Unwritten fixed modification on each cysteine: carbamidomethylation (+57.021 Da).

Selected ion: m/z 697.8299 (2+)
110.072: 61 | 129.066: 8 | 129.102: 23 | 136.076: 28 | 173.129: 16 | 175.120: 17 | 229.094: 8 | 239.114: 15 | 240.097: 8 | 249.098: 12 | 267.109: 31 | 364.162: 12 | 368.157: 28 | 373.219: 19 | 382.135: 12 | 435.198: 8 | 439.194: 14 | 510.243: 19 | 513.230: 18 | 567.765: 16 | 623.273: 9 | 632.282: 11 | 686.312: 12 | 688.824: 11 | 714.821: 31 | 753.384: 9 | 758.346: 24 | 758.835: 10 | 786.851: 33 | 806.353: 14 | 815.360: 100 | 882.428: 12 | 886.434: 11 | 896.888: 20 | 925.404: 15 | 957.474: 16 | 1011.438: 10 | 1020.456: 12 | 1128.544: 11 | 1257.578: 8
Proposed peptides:
  HEDTGKTLHDEL (0.99)
Modifications: none
Chemical formula: C58H91N17O23
Explained intensity: 32%
Backbone bonds with an ion: 7 of 11
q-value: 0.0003
Precursor neutral mass: 1393.645 Da
Peak assignments: 110.07 Imm-H, 239.11 a2, 249.10 b2-H2O, 267.11 b2, 382.14 b3, 510.24 b9++, 513.23 y4, 567.77 b10++, 623.27 b11-H2O++, 632.28 b11++, 688.82 prec-H2O++, 882.43 b8, 1128.54 y10, 1257.58 y11

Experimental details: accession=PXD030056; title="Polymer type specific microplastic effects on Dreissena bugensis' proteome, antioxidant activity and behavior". Biological source: Dreissena rostriformis bugensis. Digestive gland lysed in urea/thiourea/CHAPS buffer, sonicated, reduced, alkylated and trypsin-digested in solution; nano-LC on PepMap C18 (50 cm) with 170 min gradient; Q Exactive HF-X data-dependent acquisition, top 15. Experimental condition: material: digestive gland. Digestion was done with trypsin. Acquisition was done on Q Exactive HF-X.